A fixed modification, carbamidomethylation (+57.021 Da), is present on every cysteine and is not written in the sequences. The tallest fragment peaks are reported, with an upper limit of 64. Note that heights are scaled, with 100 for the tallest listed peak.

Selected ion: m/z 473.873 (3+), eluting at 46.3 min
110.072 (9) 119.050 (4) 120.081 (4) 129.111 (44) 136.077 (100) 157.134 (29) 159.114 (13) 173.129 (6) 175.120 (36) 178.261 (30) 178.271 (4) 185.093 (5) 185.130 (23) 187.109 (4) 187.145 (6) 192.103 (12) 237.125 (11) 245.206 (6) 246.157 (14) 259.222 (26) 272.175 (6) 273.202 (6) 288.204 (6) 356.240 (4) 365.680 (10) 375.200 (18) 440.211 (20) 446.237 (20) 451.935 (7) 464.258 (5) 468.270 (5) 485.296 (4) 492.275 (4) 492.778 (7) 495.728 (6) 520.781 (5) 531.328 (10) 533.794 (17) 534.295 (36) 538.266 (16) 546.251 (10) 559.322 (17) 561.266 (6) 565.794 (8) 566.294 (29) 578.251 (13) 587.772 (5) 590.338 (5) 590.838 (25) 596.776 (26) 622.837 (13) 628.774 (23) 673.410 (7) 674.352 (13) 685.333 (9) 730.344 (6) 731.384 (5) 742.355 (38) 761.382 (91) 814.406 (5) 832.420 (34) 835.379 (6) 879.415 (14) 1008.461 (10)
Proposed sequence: YTM(+15.99)EHGFYAER, high
Modified residues: oxidation on M3; Formula: C63H86N16O20S; Matched intensity: 36%; Bond coverage: 9 of 10; Species: Rhizobium etli; Precursor neutral mass: 1418.597 Da; Residues the ladder does not order: A9-E10
Fragment annotation: 136.077: imm Y, 742.355: y6, 175.120: y1, 596.776: y10-CH4SO²⁺, 628.774: y10²⁺, 440.211: y7²⁺, 375.200: y3, 538.266: y4, 879.415: y7, 578.251: y9²⁺, 237.125: a2, 546.251: y9-CH4SO²⁺, 1008.461: y8, 110.072: imm H, 685.333: y5, 495.728: y8-H2O²⁺, 120.081: imm F
Likely co-fragmented peptide: IASDIAEAR, charge 2, m/z 473.26; its peaks: 185.130: b2, 246.157: y2, 446.237: y4, 559.322: y5, 674.352: y6, 761.382: y7, 832.420: y8

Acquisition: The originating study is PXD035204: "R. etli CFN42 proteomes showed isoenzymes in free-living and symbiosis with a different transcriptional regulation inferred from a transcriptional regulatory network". The analysed material came from Rhizobium etli CFN 42. The sample: strain: CFN42; material: bacteroids from root nodules; setting: symbiosis with Phaseolus vulgaris; time: 18 days post-inoculation. Enzyme used for proteolysis: trypsin. Peptides were fragmented with HCD and the spectra were recorded on LTQ.